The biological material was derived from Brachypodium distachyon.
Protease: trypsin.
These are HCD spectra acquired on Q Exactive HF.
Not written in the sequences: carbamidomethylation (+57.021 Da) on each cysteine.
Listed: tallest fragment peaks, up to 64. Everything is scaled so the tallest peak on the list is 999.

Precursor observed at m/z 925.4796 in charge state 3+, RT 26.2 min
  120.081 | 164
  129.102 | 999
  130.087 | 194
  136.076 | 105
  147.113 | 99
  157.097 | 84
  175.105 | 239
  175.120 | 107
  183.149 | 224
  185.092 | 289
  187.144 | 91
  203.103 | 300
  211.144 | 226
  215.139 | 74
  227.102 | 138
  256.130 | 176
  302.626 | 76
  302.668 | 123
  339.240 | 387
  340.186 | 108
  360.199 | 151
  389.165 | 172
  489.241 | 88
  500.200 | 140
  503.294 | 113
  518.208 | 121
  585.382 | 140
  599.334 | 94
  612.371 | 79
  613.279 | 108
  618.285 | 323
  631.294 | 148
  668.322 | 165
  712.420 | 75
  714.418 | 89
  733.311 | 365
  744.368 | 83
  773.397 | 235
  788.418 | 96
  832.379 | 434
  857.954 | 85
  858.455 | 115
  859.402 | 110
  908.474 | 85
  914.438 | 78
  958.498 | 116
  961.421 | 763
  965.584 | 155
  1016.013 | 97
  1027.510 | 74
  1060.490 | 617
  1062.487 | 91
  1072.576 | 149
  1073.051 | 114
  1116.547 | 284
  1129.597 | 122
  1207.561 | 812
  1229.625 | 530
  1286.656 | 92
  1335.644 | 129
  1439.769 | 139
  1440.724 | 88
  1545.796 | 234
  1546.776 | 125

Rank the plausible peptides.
{"TTADELLDKEIPLKFVEVDEEQGR": "99%"}

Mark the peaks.
175.120 y1, 360.199 y3, 489.241 y4, 618.285 y5, 733.311 y6, 832.379 y7, 961.421 y8, 1060.490 y9, 1207.561 y10, 1335.644 y11, 668.322 y11²⁺, 1545.796 y13, 773.397 y13²⁺, 958.498 y16²⁺, 1016.013 y17²⁺, 1072.576 y18²⁺, 1286.656 y22²⁺, 203.103 b2, 389.165 b4, 518.208 b5, 631.294 b6, 744.368 b7, 859.402 b8, 1116.547 b10, 1229.625 b11, 1439.769 b13, 857.954 b15²⁺, 185.092 b2-H2O, 256.130 b3-H2O, 500.200 b5-H2O, 613.279 b6-H2O, 175.105 a2, 183.149 IP-CO internal, 211.144 IP internal, 339.240 PLK internal, 340.186 EIP internal, 714.418 PLKFVE internal, 120.081 imm(F), 858.455 b15²⁺ 13C

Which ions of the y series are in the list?
y1, y3, y4, y5, y6, y7, y8, y9, y10, y11, y13, y16, y17, y18 and y22.

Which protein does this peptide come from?
Small ribosomal subunit protein bS1c (LOC100823611, I1H638), residues 212 to 235.

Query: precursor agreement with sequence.
With a calculated m/z of 925.4747, the error comes to +5.3 ppm.